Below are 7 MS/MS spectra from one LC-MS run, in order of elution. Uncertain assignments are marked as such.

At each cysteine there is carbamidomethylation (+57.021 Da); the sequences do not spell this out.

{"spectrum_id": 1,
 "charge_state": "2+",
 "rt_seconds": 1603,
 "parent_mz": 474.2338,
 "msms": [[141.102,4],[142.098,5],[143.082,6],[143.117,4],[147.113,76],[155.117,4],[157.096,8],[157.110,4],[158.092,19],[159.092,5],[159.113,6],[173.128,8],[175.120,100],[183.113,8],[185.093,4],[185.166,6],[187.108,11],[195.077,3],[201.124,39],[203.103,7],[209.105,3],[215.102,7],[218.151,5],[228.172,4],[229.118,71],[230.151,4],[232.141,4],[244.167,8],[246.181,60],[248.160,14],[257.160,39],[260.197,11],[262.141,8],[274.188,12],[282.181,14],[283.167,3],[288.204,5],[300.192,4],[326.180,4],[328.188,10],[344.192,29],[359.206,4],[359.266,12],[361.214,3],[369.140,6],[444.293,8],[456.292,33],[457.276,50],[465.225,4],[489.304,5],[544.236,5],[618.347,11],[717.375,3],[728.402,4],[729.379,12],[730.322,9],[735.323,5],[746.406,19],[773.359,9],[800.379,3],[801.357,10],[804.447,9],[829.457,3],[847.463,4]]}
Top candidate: no peptide assigned

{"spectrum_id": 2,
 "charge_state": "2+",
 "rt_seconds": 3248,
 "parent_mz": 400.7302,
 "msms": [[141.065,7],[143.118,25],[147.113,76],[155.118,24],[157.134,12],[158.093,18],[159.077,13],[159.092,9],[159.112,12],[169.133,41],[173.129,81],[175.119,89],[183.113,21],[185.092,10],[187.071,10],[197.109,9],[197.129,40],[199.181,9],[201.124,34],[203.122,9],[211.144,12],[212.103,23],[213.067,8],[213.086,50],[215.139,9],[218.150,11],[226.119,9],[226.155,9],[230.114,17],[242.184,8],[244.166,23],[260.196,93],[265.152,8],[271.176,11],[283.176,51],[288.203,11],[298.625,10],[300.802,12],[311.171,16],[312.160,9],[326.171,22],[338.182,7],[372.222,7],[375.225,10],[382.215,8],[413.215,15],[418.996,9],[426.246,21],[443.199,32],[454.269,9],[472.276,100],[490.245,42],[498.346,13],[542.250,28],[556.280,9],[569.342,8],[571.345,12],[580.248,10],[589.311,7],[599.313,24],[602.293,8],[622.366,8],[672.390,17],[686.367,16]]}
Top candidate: GATVPDLK
P(correct): 0.99
PTMs: none | Formula: C35H61N9O12 | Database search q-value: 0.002
Fragment assignments: y4 at 472.276, y2 at 260.196, y1 at 147.113, b3-18 at 212.103, int(PDL) at 326.171, y6 at 672.390, b3 at 230.114, b4-18 at 311.171, y5 at 571.345, y3 at 375.225, y4-18 at 454.269, y2-18 at 242.184, y7^2 at 372.222

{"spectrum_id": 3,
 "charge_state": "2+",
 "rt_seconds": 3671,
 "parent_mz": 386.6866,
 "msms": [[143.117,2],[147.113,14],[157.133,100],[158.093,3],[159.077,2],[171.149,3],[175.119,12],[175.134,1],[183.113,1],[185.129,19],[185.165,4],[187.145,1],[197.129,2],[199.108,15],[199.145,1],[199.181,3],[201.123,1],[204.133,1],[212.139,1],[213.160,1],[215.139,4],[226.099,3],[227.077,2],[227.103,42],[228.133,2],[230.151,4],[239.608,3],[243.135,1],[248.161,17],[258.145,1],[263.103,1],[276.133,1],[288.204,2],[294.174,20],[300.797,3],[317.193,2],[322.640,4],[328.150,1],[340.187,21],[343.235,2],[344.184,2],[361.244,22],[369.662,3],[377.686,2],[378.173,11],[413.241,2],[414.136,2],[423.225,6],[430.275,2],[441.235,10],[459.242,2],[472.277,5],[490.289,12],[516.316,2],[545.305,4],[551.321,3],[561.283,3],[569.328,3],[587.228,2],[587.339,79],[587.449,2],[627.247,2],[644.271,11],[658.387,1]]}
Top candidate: not identified

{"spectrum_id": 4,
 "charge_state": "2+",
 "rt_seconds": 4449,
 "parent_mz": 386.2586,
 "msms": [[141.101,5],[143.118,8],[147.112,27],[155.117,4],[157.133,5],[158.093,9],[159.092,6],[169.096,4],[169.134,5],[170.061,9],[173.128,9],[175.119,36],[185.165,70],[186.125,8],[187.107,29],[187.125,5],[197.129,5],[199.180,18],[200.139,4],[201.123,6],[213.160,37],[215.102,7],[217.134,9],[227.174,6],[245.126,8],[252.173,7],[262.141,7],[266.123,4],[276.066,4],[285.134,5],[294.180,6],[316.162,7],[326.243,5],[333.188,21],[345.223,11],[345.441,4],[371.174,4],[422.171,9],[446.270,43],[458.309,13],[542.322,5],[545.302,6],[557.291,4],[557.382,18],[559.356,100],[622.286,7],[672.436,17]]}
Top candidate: VLLLASR
P(correct): 0.85
PTMs: none | Formula: C35H66N10O9 | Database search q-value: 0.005
Fragment assignments: y5 at 559.356, a2 at 185.165, y4 at 446.270, b2 at 213.160, y1 at 175.119, y3 at 333.188, int(LL-28) at 199.180, y6 at 672.436, y1-17 at 158.093, y2-17 at 245.126, y3-17 at 316.162, int(LL) at 227.174, b3 at 326.243

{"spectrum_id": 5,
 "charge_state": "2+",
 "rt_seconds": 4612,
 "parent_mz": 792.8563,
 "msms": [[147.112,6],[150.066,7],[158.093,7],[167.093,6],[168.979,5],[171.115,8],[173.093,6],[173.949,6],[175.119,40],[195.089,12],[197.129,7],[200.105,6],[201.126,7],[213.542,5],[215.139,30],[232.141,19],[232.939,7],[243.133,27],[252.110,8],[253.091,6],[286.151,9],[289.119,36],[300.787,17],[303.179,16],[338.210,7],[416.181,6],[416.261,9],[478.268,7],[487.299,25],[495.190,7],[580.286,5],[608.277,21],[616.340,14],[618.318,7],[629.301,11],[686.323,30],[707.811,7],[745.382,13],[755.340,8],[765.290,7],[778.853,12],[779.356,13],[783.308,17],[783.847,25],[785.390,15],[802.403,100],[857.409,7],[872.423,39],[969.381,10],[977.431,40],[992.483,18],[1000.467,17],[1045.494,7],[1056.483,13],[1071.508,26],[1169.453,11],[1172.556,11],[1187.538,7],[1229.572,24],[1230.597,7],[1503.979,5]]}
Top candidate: unknown

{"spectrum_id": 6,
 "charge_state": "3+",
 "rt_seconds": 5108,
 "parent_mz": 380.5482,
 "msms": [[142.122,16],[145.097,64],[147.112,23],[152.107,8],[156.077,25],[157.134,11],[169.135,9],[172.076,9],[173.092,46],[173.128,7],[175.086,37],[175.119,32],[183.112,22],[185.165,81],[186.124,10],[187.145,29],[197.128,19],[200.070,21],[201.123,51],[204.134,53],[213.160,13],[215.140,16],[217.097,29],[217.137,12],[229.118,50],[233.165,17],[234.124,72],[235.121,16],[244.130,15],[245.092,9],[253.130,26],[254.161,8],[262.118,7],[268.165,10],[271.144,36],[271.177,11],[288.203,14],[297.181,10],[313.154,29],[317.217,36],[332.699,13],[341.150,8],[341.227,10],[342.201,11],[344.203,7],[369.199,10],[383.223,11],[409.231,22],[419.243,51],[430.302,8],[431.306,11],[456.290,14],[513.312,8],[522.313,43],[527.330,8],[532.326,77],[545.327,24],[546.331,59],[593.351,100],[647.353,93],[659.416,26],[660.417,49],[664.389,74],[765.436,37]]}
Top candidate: no peptide assigned

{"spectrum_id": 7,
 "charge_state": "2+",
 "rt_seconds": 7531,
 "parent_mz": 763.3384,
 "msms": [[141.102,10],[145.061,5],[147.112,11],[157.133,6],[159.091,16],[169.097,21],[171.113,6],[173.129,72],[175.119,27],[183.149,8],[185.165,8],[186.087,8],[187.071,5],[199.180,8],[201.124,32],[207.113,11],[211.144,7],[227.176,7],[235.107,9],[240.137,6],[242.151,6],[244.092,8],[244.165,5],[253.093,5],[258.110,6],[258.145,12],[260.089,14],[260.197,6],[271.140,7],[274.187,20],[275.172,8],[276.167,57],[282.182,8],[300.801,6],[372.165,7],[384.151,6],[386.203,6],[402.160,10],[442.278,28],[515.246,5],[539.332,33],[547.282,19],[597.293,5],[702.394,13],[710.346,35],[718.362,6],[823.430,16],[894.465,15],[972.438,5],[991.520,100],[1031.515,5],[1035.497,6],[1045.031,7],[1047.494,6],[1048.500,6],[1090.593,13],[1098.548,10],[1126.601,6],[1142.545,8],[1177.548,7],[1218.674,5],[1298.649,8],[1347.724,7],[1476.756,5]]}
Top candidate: unknown
Part of the spectrum fits: SLGQWLQEEKVPAIYGVDTR/3 at m/z 763.73, with y1 at 175.119, b2 at 201.124, b3 at 258.145, y2 at 276.167, b4 at 386.203, y5 at 547.282, y6 at 710.346, y7 at 823.430, y8 at 894.465, y9 at 991.520, y10 at 1090.593, y12 at 1347.724

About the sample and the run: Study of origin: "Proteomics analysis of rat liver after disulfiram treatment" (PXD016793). The biological source of the sample is Rattus norvegicus. The study asks how long-term dietary disulfiram changes the liver proteome in relation to its anti-obesity effects. Male Sprague-Dawley rats were fed standard diet alone or supplemented with a low or high dose of disulfiram for 12 weeks (8 per group). Livers were analysed by label-free proteomics. Experimental condition: strain: Sprague-Dawley; material: liver; treatment: none (standard diet alone); dose: 0 mg/kg body weight; medium: standard diet; time: 12 weeks. Digestion enzyme: trypsin. The peptide ions were fragmented by HCD; the mass spectrometer was Q Exactive.